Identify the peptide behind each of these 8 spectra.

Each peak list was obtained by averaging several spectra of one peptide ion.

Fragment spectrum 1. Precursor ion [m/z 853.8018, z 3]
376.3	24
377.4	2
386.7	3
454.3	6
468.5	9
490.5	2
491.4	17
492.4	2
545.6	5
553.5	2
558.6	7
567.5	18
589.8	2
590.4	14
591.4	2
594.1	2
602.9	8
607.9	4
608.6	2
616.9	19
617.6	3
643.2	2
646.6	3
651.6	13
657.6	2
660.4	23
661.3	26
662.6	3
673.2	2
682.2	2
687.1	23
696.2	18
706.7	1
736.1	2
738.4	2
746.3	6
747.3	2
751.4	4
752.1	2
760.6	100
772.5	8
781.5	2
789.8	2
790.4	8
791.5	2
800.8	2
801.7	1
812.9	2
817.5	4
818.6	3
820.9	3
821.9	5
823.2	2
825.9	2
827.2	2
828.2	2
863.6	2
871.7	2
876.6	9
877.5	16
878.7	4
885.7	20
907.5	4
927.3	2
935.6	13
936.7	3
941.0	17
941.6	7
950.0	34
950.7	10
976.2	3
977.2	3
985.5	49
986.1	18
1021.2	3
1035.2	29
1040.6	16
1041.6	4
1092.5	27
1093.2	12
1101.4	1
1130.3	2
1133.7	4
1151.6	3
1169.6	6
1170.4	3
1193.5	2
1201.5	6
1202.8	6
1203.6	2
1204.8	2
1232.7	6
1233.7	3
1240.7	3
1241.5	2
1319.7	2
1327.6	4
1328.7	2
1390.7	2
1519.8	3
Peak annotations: 376.3 (y(1)); 491.4 (y(2)); 590.4 (y(3)); 661.3 (y(4)); 790.4 (y(5)); 877.5 (y(6)); 1040.6 (y(7)); 1169.6 (y(8)); 1240.7 (y(9)); 1327.6 (y(10)); 812.9 (y(13)^2); 935.6 (b(4)); 468.5 (b(4)^2); 1133.7 (b(6)); 567.5 (b(6)^2); 616.9 (b(7)^2); 660.4 (b(8)^2); 696.2 (b(9)^2); 1519.8 (b(10)); 760.6 (b(10)^2); 885.7 (b(12)^2); 950.0 (b(13)^2); 985.5 (b(14)^2); 1035.2 (b(15)^2); 1092.5 (b(16)^2); 1151.6 (y(8)-H2O); 651.6 (b(8)-H2O^2); 687.1 (b(9)-H2O^2); 876.6 (b(12)-H2O^2); 941.0 (b(13)-H2O^2); 377.4 (y(1) iso1); 492.4 (y(2) iso1); 591.4 (y(3) iso1); 791.5 (y(5) iso1); 878.7 (y(6) iso1); 936.7 (b(4) iso1); 1041.6 (y(7) iso1); 1170.4 (y(8) iso1); 1328.7 (y(10) iso1)
Best hit: (tmt)-AK(tmt)NYPTVSAEYSEAVDK(tmt) - high, 99%

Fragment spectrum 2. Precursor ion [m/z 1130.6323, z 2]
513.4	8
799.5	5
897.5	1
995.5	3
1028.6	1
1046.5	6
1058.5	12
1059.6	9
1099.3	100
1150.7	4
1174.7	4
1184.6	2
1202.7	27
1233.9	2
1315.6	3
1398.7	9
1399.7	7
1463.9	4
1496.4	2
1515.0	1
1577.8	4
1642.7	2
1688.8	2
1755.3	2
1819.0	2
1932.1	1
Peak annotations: 1058.5 (y(10)); 1315.6 (y(13)); 1577.8 (y(15)); 1819.0 (y(17)); 1046.5 (b(7)); 1202.7 (b(9)); 1688.8 (y(16)-NH3); 1028.6 (b(7)-H2O); 1174.7 (a(9)); 1059.6 (y(10) iso1)
Best hit: (tmt)-VLLQDFTGVPAVVDLAAM(ox)R - fairly high, 90%

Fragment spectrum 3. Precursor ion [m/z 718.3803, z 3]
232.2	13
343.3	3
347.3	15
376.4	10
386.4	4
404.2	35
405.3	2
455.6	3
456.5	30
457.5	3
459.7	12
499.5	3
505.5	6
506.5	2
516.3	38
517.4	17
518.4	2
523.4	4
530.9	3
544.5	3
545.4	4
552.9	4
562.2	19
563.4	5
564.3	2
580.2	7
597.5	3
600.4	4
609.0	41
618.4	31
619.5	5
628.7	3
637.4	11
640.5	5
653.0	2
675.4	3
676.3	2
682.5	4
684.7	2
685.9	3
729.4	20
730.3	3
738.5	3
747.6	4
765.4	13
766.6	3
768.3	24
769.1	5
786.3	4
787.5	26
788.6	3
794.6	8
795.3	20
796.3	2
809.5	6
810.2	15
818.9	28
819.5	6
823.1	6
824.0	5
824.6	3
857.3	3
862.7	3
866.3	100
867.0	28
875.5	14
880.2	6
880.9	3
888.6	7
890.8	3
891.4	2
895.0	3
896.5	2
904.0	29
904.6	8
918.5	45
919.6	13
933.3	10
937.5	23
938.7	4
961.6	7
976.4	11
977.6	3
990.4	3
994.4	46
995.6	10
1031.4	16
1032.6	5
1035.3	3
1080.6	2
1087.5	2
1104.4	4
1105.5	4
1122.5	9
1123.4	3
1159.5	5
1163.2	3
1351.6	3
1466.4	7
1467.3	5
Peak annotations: 232.2 (y(2)); 347.3 (y(3)); 404.2 (y(4)); 618.4 (y(6)); 765.4 (y(7)); 937.5 (y(9)); 994.4 (y(10)); 1122.5 (y(11)); 562.2 (y(11)^2); 343.3 (b(1)); 456.5 (b(2)); 640.5 (b(4)); 787.5 (b(5)); 918.5 (b(6)); 516.3 (b(7)^2); 609.0 (b(9)^2); 637.4 (b(10)^2); 768.3 (b(12)^2); 818.9 (b(13)^2); 875.5 (b(14)^2); 904.0 (b(15)^2); 961.6 (b(16)^2); 810.2 (b(13)-H2O^2); 866.3 (b(14)-H2O^2); 405.3 (y(4) iso1); 457.5 (b(2) iso1); 619.5 (y(6) iso1); 766.6 (y(7) iso1); 788.6 (b(5) iso1); 919.6 (b(6) iso1); 995.6 (y(10) iso1); 1123.4 (y(11) iso1)
Best hit: (tmt)-IIPSFMLQGGDFTLGDGR - high, 99%

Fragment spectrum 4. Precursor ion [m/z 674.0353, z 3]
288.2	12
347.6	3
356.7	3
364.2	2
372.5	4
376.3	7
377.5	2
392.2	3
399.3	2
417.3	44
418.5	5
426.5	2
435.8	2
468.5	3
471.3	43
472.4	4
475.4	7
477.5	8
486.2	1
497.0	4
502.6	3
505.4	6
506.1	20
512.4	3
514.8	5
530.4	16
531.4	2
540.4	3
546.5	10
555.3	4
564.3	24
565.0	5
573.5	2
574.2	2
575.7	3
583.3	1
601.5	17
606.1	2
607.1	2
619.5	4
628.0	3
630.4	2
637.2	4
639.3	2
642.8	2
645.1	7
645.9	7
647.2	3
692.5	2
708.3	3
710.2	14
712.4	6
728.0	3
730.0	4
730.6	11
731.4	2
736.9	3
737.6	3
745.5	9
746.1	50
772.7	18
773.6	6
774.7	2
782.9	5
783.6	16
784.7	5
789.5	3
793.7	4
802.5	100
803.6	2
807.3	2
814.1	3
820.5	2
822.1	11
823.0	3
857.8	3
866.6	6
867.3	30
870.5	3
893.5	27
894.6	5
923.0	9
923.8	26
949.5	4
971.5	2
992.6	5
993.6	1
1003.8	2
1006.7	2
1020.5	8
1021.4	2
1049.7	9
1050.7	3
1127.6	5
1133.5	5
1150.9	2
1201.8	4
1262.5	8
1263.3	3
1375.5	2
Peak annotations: 288.2 (y(2)); 417.3 (y(3)); 530.4 (y(4)); 601.5 (y(5)); 730.6 (y(6)); 893.5 (y(7)); 992.6 (y(8)); 1049.7 (y(9)); 619.5 (y(11)^2); 372.5 (b(2)); 471.3 (b(3)); 783.6 (b(7)); 870.5 (b(8)); 1127.6 (b(11)); 564.3 (b(11)^2); 710.2 (b(13)^2); 746.1 (b(14)^2); 802.5 (b(15)^2); 867.3 (b(16)^2); 923.8 (b(17)^2); 399.3 (y(3)-H2O); 512.4 (y(4)-H2O); 506.1 (b(10)-H2O^2); 418.5 (y(3) iso1); 472.4 (b(3) iso1); 531.4 (y(4) iso1); 731.4 (y(6) iso1); 784.7 (b(7) iso1); 894.6 (y(7) iso1); 993.6 (y(8) iso1); 1050.7 (y(9) iso1)
Best hit: (tmt)-AAVPSGASTGVYEALELR - high, 99%

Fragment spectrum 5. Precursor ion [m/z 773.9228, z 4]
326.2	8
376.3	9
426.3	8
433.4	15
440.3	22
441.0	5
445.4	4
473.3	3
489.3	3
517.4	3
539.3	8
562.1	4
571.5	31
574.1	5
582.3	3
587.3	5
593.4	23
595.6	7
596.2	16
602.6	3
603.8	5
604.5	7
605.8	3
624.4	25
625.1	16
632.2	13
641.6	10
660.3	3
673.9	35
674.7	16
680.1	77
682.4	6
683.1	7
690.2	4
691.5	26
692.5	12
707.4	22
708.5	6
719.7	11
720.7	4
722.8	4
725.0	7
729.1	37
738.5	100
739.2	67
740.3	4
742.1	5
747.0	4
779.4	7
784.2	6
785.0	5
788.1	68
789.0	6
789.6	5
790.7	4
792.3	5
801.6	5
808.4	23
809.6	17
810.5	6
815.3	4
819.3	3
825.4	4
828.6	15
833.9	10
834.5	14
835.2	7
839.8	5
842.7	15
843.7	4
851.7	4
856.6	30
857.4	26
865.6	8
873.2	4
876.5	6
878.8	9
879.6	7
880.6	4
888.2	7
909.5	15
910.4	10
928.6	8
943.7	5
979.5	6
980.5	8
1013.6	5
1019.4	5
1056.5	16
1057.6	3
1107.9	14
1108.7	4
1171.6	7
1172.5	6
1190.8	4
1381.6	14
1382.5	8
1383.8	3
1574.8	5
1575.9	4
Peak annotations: 376.3 (y(1)); 433.4 (y(2)); 593.4 (y(3)); 707.4 (y(4)); 808.4 (y(5)); 909.5 (y(6)); 1056.5 (y(7)); 1171.6 (y(8)); 691.5 (y(10)^2); 1107.9 (y(18)^2); 440.3 (b(3)^2); 539.3 (b(5)^2); 1190.8 (b(6)); 596.2 (b(6)^2); 624.4 (b(7)^2); 673.9 (b(8)^2); 738.5 (b(9)^2); 788.1 (b(10)^2); 856.6 (b(11)^2); 571.5 (b(11)^3); 641.6 (b(13)^3); 680.1 (b(14)^3); 729.1 (b(15)^3); 834.5 (b(18)^3); 708.5 (y(4) iso1); 910.4 (y(6) iso1); 1057.6 (y(7) iso1); 1172.5 (y(8) iso1)
Best hit: (tmt)-K(tmt)YEPTIGVEVHPLDFTTNC(cam)GK(tmt) - high, 99%

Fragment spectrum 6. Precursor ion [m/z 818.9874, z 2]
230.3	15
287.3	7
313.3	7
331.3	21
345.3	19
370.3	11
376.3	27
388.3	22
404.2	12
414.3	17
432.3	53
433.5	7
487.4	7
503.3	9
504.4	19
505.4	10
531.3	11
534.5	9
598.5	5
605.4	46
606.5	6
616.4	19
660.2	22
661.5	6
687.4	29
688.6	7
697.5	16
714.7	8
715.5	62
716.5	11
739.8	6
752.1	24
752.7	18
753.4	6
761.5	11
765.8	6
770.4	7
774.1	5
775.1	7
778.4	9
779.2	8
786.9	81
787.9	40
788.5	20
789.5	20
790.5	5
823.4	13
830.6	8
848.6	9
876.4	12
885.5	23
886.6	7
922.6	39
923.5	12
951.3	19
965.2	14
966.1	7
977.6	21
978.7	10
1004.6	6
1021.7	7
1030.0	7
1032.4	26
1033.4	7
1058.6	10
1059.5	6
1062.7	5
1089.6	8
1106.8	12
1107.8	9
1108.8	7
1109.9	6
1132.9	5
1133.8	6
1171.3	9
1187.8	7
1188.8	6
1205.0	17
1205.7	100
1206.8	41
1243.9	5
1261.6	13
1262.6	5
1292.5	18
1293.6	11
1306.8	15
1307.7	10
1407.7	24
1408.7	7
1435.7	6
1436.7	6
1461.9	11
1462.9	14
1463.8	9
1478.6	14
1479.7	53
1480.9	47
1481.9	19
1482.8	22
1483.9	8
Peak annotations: 376.3 (y(1)); 504.4 (y(2)); 605.4 (y(3)); 823.4 (y(5)); 922.6 (y(6)); 1021.7 (y(7)); 1205.7 (y(9)); 1306.8 (y(10)); 331.3 (b(1)); 432.3 (b(2)); 616.4 (b(4)); 715.5 (b(5)); 885.5 (b(7)); 1133.8 (b(9)); 1261.6 (b(10)); 487.4 (y(2)-NH3); 1187.8 (y(9)-H2O); 414.3 (b(2)-H2O); 404.2 (a(2)); 687.4 (a(5)); 433.5 (b(2) iso1); 606.5 (y(3) iso1); 716.5 (b(5) iso1); 886.6 (b(7) iso1); 923.5 (y(6) iso1); 1206.8 (y(9) iso1); 1262.6 (b(10) iso1); 1307.7 (y(10) iso1)
Best hit: (tmt)-TTPSVVAFTQK(tmt) - high, 99%

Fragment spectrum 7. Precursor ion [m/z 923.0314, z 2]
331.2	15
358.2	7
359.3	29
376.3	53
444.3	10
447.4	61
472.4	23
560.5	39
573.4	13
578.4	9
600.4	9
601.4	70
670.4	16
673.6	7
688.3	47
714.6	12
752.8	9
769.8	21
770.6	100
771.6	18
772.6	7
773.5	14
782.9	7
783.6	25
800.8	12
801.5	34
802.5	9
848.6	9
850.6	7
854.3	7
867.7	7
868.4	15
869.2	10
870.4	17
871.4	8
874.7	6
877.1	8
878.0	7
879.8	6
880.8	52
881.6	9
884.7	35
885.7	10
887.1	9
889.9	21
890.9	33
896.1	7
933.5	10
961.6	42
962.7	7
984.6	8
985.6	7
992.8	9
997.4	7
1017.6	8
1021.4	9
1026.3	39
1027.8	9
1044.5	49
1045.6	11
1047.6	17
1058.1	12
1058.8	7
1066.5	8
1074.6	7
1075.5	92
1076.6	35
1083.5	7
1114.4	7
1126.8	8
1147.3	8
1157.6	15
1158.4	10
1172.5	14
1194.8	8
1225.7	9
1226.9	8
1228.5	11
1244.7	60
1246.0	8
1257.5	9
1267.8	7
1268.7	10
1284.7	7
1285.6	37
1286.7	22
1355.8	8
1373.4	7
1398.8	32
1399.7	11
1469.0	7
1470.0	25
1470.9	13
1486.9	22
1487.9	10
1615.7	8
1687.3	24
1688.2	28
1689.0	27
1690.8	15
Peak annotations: 376.3 (y(1)); 447.4 (y(2)); 560.5 (y(3)); 673.6 (y(4)); 770.6 (y(5)); 884.7 (y(6)); 1044.5 (y(7)); 1157.6 (y(8)); 1244.7 (y(9)); 1486.9 (y(11)); 359.3 (b(1)); 472.4 (b(2)); 601.4 (b(3)); 688.3 (b(4)); 801.5 (b(5)); 961.6 (b(6)); 1075.5 (b(7)); 1172.5 (b(8)); 1285.6 (b(9)); 1398.8 (b(10)); 867.7 (y(6)-NH3); 1355.8 (y(10)-H2O); 1469.0 (y(11)-H2O); 670.4 (b(4)-H2O); 1267.8 (b(9)-H2O); 1268.7 (b(9)-NH3); 331.2 (a(1)); 444.3 (a(2)); 573.4 (a(3)); 773.5 (a(5)); 933.5 (a(6)); 1047.6 (a(7)); 771.6 (y(5) iso1); 802.5 (b(5) iso1); 885.7 (y(6) iso1); 962.7 (b(6) iso1); 1045.6 (y(7) iso1); 1076.6 (b(7) iso1); 1158.4 (y(8) iso1); 1286.7 (b(9) iso1); 1399.7 (b(10) iso1); 1487.9 (y(11) iso1)
Best hit: (tmt)-ELESLC(cam)NPIIAK(tmt) - high, 99%

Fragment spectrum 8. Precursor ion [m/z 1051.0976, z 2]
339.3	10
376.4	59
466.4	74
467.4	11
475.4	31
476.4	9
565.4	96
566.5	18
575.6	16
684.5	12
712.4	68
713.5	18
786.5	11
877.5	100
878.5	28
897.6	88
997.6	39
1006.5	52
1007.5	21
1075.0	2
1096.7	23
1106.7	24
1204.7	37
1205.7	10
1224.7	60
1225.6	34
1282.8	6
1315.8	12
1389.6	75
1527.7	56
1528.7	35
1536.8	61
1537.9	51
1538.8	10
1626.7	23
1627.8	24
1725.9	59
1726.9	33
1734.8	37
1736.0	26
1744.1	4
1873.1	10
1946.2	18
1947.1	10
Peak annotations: 376.4 (y(1)); 475.4 (y(2)); 877.5 (y(6)); 1006.5 (y(7)); 1204.7 (y(9)); 1389.6 (y(11)); 1536.8 (y(12)); 1734.8 (y(14)); 466.4 (b(2)); 565.4 (b(3)); 712.4 (b(4)); 897.6 (b(6)); 1224.7 (b(9)); 1527.7 (b(12)); 1626.7 (b(13)); 1725.9 (b(14)); 339.3 (a(1)); 684.5 (a(4)); 467.4 (b(2) iso1); 476.4 (y(2) iso1); 566.5 (b(3) iso1); 713.5 (b(4) iso1); 878.5 (y(6) iso1); 1007.5 (y(7) iso1); 1205.7 (y(9) iso1); 1225.6 (b(9) iso1); 1528.7 (b(12) iso1); 1537.9 (y(12) iso1); 1627.8 (b(13) iso1); 1726.9 (b(14) iso1); 1736.0 (y(14) iso1)
Best hit: (tmt)-HVVFGQVVEGMDVVK(tmt) - high, 99%

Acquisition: Taxonomy: Zea mays. The peptide ions were fragmented by CID. Fragment masses are of low resolution, good to about 0.5 m/z.